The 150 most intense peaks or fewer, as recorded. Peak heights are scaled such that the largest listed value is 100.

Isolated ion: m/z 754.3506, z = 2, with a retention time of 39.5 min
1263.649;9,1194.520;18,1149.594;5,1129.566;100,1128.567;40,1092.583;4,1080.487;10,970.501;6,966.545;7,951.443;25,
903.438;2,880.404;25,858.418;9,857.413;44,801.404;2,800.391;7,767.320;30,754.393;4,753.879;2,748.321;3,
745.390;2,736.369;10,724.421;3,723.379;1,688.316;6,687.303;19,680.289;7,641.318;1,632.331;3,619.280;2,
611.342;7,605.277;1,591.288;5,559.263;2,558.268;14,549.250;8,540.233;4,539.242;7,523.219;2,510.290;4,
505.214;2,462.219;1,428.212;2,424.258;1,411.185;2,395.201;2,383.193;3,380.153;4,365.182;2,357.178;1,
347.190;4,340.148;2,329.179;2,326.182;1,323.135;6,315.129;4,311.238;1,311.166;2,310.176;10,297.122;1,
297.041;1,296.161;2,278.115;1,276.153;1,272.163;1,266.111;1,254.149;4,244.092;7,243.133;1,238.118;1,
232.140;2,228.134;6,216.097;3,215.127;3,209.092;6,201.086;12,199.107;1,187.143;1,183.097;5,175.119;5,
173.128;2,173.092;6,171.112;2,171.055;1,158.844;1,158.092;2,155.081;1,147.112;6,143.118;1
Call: EALNEALSMSDAEK (firm, 99%)
Mods: none
Formula: C61H102N16O26S
Monoisotopic mass: 1506.6872 Da
Precursor mass error: -0.4 ppm
Cleavages seen: 12 of 13
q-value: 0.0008
Protein: Probable alpha,alpha-trehalose-phosphate synthase [UDP-forming] 7 (TPS7, Q9LMI0)
Residues: 498-511
Measured neutral mass: 1506.687 Da
Cleavage: one end was not made by the enzyme
Order taken from the database: E1-A2
Matched peaks: 147.112 -> y1, 276.153 -> y2, 347.190 -> y3, 462.219 -> y4, 549.250 -> y5, 680.289 -> y6, 767.320 -> y7, 880.404 -> y8, 951.443 -> y9, 1080.487 -> y10, 1194.520 -> y11, 201.086 -> b2, 428.212 -> b4, 329.179 -> y3-H2O, 296.161 -> b3-H2O, 411.185 -> b4-NH3, 539.242 -> b5-H2O, 540.233 -> b5-NH3, 173.092 -> a2, 315.129 -> NEA internal, 357.178 -> LNE internal

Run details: The sample was obtained from Arabidopsis thaliana. The digest was prepared with trypsin.